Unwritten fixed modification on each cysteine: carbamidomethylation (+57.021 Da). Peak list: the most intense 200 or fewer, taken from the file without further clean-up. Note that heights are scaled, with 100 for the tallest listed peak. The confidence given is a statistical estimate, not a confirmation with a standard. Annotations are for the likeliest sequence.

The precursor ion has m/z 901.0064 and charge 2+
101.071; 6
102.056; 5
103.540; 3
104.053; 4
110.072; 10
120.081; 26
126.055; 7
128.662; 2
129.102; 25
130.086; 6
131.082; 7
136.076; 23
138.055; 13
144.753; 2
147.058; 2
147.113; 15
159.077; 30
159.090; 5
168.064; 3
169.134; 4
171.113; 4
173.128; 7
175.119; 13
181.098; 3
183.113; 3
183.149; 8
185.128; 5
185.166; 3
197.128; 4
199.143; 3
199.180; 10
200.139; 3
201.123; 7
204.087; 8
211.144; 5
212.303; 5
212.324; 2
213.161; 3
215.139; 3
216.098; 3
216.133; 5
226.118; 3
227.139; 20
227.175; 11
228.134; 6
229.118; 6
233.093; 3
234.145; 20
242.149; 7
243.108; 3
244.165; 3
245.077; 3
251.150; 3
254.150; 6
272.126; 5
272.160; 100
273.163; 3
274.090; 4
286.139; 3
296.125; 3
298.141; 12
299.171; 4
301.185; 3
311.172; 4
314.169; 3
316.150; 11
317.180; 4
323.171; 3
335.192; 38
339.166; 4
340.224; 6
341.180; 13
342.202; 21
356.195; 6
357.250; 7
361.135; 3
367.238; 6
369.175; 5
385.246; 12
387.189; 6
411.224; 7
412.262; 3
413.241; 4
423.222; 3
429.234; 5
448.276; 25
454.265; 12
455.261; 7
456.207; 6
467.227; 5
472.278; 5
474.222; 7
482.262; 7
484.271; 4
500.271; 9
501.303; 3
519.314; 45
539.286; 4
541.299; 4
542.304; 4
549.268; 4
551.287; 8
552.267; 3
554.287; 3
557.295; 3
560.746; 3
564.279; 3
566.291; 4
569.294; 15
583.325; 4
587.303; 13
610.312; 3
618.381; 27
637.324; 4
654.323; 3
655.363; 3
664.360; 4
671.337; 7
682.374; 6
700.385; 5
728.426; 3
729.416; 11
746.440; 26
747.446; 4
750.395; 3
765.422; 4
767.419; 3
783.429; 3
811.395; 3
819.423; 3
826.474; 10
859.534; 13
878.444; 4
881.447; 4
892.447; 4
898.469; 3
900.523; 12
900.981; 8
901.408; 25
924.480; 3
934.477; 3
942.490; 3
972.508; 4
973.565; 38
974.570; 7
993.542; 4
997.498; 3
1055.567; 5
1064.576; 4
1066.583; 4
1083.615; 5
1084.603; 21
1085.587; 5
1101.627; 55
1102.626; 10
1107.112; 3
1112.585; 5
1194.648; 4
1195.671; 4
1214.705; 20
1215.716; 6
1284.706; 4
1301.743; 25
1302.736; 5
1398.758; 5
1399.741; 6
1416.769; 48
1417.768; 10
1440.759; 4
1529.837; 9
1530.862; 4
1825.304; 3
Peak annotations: {"147.11": "y1", "234.15": "y2", "335.19": "y3", "448.28": "y4", "519.31": "y5", "618.38": "y6", "746.44": "y7", "973.57": "y9", "1101.63": "y10", "1214.71": "y11", "1301.74": "y12", "1416.77": "y13", "765.42": "y14++", "159.08": "b2", "272.16": "b3", "385.25": "b4", "500.27": "b5", "587.30": "b6", "700.39": "b7", "942.49": "b9", "1055.57": "b10", "129.10": "y1-H2O", "130.09": "y1-NH3", "216.13": "y2-H2O", "317.18": "y3-H2O", "501.30": "y5-H2O", "728.43": "y7-H2O", "729.42": "y7-NH3", "1083.62": "y10-H2O", "1084.60": "y10-NH3", "1284.71": "y12-NH3", "1398.76": "y13-H2O", "1399.74": "y13-NH3", "254.15": "b3-H2O", "367.24": "b4-H2O", "482.26": "b5-H2O", "569.29": "b6-H2O", "682.37": "b7-H2O", "924.48": "b9-H2O", "131.08": "a2", "244.17": "a3", "357.25": "a4", "472.28": "a5", "171.11": "int(VA)", "173.13": "int(SI-CO)", "183.11": "int(SI-H2O)", "185.13": "int(AL)", "197.13": "int(LT-H2O)", "199.18": "int(LL-CO)", "200.14": "int(NL-CO)", "201.12": "int(SI)", "215.14": "int(LT)", "227.18": "int(LL)", "228.13": "int(NL)", "229.12": "int(LD)", "242.15": "int(IQ)", "243.11": "int(QN)", "298.14": "int(LDS-H2O)", "299.17": "int(QVA)", "316.15": "int(LDS)", "342.20": "int(LLD)", "356.20": "int(IQN)", "413.24": "int(ALLD)", "429.23": "int(LLDS)", "455.26": "int(NLQV)", "101.07": "immonium Q", "273.16": "b3 iso1", "747.45": "y7 iso1", "974.57": "y9 iso1", "1102.63": "y10 iso1", "1215.72": "y11 iso1", "1302.74": "y12 iso1", "1417.77": "y13 iso1"}
Best candidate: SALLDSIQNLQVALTSK
Estimated probability: 0.99
Alternative assignments: n/a
Formula: C78H137N21O27
Monoisotopic mass: 1799.9993 Da
Precursor error: -0.6 ppm
Source protein: Collagen alpha-3(VI) chain (Col6a3, E9PWQ3)
Organism: Mus musculus
Neutral mass: 1799.998 Da
Residues whose order the peaks leave open: S1-A2

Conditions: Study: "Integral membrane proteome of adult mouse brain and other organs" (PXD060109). Species: Mus musculus. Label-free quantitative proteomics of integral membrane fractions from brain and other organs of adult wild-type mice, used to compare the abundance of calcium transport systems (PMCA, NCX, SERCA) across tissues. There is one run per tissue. Sample details: genotype: wild type; material: kidney; extract: integral membrane fraction (carbonate-extracted); time: adult. Proteins were proteolysed with trypsin.